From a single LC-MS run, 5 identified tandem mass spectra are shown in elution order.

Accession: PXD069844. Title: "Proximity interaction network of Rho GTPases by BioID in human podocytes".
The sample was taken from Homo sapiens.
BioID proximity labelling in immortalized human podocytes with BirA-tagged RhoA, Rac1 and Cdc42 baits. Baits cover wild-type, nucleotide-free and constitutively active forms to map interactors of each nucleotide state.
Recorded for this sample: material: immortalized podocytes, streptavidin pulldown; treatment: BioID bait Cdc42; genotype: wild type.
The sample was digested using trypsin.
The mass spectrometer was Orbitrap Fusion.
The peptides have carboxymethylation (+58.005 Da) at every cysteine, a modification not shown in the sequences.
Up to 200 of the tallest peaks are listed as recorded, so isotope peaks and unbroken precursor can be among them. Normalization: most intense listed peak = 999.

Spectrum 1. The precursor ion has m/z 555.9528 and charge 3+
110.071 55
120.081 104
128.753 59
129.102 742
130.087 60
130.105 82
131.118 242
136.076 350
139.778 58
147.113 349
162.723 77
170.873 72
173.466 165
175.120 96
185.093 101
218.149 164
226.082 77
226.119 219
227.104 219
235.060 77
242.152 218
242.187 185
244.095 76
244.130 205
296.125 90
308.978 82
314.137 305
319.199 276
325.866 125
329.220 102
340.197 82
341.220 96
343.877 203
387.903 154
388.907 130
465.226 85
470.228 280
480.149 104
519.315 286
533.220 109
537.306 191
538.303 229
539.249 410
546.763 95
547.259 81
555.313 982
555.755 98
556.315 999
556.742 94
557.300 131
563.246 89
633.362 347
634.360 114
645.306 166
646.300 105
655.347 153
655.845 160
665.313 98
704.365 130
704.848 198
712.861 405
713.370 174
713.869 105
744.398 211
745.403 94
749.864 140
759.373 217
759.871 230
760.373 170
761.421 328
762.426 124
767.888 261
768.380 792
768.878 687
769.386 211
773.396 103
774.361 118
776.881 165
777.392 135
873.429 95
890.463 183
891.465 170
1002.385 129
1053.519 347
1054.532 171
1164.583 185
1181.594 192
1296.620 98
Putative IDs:
* IQDKQYEQNSLTAK: almost certain
Assignments:
ion	m/z
y1-H2O	129.102
y1-NH3	130.087
y1-H2O isotope	130.105
Y immonium	136.076
y1	147.113
y2	218.149
b2	242.152
int QD	244.095
int DK	244.130
y3	319.199
y5	519.315
y6	633.362
y6 isotope	634.360
y11 2+	655.347
y11 2+ isotope	655.845
y12 2+	712.861
y7-NH3	744.398
y7-NH3 isotope	745.403
b6-NH3	759.373
b6-NH3 isotope	760.373
y7	761.421
y7 isotope	762.426
y13-H2O 2+	767.888
y13-NH3 2+	768.380
y13-NH3 2+ isotope	768.878
y13-NH3 2+ 2nd isotope	769.386
y13 2+	776.881
y8-NH3	873.429
y8	890.463
y8 isotope	891.465
y9	1053.519
y9 isotope	1054.532
y10-NH3	1164.583
y10	1181.594

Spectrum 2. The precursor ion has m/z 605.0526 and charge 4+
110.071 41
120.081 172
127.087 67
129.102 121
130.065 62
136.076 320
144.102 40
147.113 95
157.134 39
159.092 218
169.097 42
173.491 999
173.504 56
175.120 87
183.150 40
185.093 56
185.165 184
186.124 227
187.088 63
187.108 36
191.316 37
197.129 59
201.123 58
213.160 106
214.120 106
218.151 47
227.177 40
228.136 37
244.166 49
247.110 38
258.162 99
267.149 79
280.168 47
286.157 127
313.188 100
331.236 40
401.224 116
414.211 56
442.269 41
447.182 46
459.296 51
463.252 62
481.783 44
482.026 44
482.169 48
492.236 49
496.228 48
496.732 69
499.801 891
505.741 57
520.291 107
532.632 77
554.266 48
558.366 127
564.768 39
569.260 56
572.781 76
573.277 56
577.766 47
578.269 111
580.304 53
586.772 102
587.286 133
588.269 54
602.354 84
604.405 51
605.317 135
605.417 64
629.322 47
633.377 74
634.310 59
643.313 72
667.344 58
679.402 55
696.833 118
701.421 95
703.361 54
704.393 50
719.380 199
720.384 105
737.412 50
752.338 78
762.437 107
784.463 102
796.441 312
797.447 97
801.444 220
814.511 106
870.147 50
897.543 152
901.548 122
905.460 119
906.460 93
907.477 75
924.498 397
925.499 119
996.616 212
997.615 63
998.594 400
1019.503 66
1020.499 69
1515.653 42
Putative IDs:
* EHKDNIGSQYLLNWCVQIAK: almost certain
Assignments:
ion	m/z
H immonium	110.071
y1-H2O	129.102
Y immonium	136.076
y1	147.113
W immonium	159.092
y2-NH3	201.123
y2	218.151
b4-NH3 2+	247.110
y3	331.236
y4-NH3	442.269
y4	459.296
b9-H2O 2+	496.228
b9-NH3 2+	496.732
y5	558.366
b10-H2O 2+	577.766
b10 2+	586.772
b11-H2O 2+	634.310
b11 2+	643.313
y6	719.380
y6 isotope	720.384
y7	905.460
y7 isotope	906.460
y8	1019.503
y8 isotope	1020.499

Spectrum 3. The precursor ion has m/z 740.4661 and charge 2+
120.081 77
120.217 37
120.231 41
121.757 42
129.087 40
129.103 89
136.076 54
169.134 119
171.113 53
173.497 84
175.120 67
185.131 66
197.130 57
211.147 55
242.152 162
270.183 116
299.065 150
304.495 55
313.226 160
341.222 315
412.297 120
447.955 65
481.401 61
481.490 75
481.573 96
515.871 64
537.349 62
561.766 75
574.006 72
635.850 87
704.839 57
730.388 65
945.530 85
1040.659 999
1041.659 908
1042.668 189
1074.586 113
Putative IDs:
* VGLAVPILSTVAALR: highly likely
Assignments:
ion	m/z
a2	129.103
int VP-CO	169.134
int GL	171.113
y1	175.120
int LA	185.131
int VP	197.130
int PI	211.147
int GLA	242.152
b3	270.183
a4	313.226
b4	341.222
b6	537.349
y10	1040.659
y10 isotope	1041.659
y10 2nd isotope	1042.668

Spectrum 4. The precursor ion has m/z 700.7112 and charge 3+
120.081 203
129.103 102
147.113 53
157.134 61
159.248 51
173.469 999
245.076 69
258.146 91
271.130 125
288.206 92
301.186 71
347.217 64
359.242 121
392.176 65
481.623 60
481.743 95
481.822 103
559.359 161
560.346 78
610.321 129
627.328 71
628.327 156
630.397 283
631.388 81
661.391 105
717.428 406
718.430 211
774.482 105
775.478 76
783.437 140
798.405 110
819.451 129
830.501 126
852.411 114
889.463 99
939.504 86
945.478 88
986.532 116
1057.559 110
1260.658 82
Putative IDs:
* TAAELAAIVGEDELSASLALR: highly likely
Assignments:
ion	m/z
y2	288.206
y3	359.242
y5	559.359
b7-H2O	610.321
b7	628.327
y6	630.397
y7	717.428
y7 isotope	718.430
y8	830.501
y10-NH3	1057.559
y12	1260.658

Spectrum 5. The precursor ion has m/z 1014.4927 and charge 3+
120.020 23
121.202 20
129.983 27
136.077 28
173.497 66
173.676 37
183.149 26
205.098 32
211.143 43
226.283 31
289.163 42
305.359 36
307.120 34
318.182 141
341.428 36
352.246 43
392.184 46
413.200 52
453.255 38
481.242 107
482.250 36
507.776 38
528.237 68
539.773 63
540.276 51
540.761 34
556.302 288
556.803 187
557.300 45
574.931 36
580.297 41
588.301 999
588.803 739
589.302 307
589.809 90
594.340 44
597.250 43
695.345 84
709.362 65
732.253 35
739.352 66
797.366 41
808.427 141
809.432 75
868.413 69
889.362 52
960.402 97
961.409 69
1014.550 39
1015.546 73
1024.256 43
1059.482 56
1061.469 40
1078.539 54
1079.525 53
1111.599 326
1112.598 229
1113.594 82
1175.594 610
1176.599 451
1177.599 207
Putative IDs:
* GFIYLDVPISDDSCIAVPPLEGFVM(+15.99)NR: highly likely
Assignments:
ion	m/z
Y immonium	136.077
int PI-CO	183.149
b2	205.098
int PI	211.143
y2	289.163
b3	318.182
int YLD	392.184
a4	453.255
b4	481.242
b4 isotope	482.250
y9-CH4SO 2+	507.776
y9 2+	539.773
y9 2+ isotope	540.276
y10-CH4SO 2+	556.302
y10-CH4SO 2+ isotope	556.803
y10-CH4SO 2+ 2nd isotope	557.300
y10 2+	588.301
y10 2+ isotope	588.803
y10 2+ 2nd isotope	589.302
y10 2+ 3rd isotope	589.809
b5	594.340
b6	709.362
y6	739.352
b7	808.427
b7 isotope	809.432
y7	868.413
y9	1078.539
y10-CH4SO	1111.599
y10-CH4SO isotope	1112.598
y10-CH4SO 2nd isotope	1113.594
y10	1175.594
y10 isotope	1176.599
y10 2nd isotope	1177.599